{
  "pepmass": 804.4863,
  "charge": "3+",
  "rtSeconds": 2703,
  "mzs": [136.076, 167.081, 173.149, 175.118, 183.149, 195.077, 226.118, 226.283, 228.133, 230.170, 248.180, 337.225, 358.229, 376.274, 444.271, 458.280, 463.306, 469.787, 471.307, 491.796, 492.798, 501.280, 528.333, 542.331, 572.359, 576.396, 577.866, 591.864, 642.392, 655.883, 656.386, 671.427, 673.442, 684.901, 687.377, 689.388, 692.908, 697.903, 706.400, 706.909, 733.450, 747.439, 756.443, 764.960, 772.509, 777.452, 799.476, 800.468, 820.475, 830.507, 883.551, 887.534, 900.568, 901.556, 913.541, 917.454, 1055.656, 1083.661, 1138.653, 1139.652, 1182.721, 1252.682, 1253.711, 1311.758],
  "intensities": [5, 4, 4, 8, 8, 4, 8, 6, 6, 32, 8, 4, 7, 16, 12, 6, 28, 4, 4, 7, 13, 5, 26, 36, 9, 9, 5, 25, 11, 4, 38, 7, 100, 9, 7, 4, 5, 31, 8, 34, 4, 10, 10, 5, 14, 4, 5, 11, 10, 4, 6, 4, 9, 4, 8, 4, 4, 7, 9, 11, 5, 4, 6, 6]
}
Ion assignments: y1 +K(tmt) (376.274); y2 +S (463.306); y3 +L (576.396); y4 +P (673.442); y4++ (337.225); y5 +V (772.509); y6 +Q (900.568); b3 +(tmt)-K(tmt)EN (830.507); b4 +G (887.534); b4++ (444.271); b5++ +P (492.798); b6 +V (1083.661); b6++ (542.331); b7 +V (1182.721); b7++ (591.864); b8 +E (1311.758); b8++ (656.386); b9++ +T (706.909); b10++ +V (756.443); b11++ +Q (820.475); y6-NH3 (883.551); b9-H2O++ (697.903); b10-H2O++ (747.439); a6 (1055.656); internal-VQ (228.133); tag ion (230.170)
Candidate: (tmt)-K(tmt)ENGPVVETVQVPLSK(tmt) - firm, 99%
Modified residues: a TMT 6/10/11-plex tag on the N-terminus, a TMT 6/10/11-plex tag on K1 and a TMT 6/10/11-plex tag on K16
Calculated mass: 2410.4404 Da
Precursor error: -1.4 ppm
Backbone bonds with an ion: 13 of 15
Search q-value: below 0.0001
Source protein: Polyribonucleotide nucleotidyltransferase 1, mitochondrial (PNPT1, Q8TCS8)

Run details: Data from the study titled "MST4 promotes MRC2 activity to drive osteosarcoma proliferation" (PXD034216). Sample organism: Homo sapiens. Conditions of this sample: strain: SaOS-2; material: osteosarcoma cells; tmt mix: MST4 overexpression and empty vector control, three replicates each. Enzyme used for proteolysis: trypsin. Recorded with HCD fragmentation (instrument: Orbitrap Fusion).